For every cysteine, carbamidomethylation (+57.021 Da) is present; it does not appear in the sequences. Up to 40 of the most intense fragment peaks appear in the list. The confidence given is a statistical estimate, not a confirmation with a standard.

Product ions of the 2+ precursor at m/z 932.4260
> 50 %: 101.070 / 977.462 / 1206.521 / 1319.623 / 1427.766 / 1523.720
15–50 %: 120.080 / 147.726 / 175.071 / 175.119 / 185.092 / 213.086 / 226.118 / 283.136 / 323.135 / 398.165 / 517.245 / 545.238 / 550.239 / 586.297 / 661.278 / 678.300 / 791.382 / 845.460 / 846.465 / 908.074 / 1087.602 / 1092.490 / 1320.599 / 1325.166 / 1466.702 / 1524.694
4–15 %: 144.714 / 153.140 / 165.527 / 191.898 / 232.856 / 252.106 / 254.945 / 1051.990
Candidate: DPQGFINDWLQSQCR (prob. 99%)
Mods: only the fixed ones
Chemical formula: C80H118N24O26S
Error: +0.2 ppm
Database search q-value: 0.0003
Residues the ladder does not order: D1-P2, S12-C14
Fragment ions:
ion	m/z
y1	175.12
y4	550.24
y5	678.30
y6	791.38
y7	977.46
y8	1092.49
y9	1206.52
y10	1319.62
y11	1466.70
y12	1523.72
b2	213.09
b4	398.17
b5	545.24
y5-NH3	661.28
b3-H2O	323.14
a2	185.09
internal PQ	226.12
imm. Q	101.07
imm. F	120.08

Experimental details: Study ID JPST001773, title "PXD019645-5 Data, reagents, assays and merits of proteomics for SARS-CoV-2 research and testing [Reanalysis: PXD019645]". Protease: trypsin. Acquisition instrument: Orbitrap Fusion Lumos.